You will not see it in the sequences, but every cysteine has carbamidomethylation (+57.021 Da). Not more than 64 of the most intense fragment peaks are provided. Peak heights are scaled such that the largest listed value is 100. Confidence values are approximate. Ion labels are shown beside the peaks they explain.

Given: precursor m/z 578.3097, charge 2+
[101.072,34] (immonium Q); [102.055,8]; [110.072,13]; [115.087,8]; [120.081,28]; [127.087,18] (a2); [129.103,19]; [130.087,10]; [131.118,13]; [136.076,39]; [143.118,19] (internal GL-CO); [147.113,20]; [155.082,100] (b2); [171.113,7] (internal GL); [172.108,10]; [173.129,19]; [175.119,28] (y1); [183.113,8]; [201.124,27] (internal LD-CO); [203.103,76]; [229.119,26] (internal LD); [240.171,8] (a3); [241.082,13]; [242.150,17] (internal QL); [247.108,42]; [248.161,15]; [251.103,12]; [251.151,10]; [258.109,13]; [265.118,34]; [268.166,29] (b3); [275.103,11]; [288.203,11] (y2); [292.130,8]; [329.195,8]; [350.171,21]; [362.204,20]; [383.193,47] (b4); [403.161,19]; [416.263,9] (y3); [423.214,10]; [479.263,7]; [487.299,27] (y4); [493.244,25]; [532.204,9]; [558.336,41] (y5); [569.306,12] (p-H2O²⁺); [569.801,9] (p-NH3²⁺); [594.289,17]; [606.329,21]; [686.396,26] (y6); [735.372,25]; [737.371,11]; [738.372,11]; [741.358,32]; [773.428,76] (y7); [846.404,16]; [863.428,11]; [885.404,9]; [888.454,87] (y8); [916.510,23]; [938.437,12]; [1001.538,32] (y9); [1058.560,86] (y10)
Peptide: PGLDSQAAQLR
Estimated probability: 99%
PTMs: none | Chemical formula: C48H82N16O17 | Theoretical neutral mass: 1154.6044 Da | Protein match: Envoplakin (EVPL, Q92817) | Organism: Homo sapiens | Order not shown by the fragments: none

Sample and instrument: Organism of origin: Homo sapiens. Experimental condition: material: saliva; clinical group: healthy; fraction: 7. MS2 fragmentation method: HCD.